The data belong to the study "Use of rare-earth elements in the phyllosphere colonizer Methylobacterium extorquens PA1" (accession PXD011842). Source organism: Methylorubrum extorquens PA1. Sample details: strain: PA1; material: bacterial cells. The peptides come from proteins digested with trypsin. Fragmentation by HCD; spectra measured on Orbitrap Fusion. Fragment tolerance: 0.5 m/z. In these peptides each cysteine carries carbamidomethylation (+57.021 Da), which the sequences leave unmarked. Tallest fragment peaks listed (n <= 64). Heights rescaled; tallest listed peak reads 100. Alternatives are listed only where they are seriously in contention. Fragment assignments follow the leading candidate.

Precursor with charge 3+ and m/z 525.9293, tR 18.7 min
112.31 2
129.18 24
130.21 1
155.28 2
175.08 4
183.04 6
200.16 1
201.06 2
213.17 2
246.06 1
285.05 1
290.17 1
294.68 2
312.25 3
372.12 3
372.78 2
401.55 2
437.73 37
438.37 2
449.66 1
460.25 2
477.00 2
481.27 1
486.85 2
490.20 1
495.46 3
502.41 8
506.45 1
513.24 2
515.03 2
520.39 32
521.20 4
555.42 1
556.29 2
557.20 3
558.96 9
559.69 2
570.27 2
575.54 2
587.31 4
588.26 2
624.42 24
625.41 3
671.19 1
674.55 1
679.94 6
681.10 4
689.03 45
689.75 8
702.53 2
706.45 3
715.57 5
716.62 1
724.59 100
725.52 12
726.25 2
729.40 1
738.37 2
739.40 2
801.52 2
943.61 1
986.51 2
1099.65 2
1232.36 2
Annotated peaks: y1 at 175.08, b2-NH3 at 183.04, b3-NH3 at 312.25, y7++ at 372.12, y8++ at 437.73, b8++ at 495.46, y9++ at 502.41, b5-NH3 at 556.29, y10++ at 558.96, y11++ at 624.42, y12-H2O++ at 679.94, y12++ at 689.03, y13-H2O++ at 715.57, y13++ at 724.59, y9-NH3 at 986.51
Suggested sequence: KAEMIEMRPSGGNR (firm)
Molecular formula: C63H110N22O21S2
Error: +0.2 ppm
Share of listed intensity explained: 61%
Protein match: Large ribosomal subunit assembly factor BipA (typA, A0A1S1P7R4)
Position in protein: 423-436
Protein's organism: Methylorubrum extorquens
Precursor neutral mass: 1574.766 Da
Stretches of unproven order: P9-N13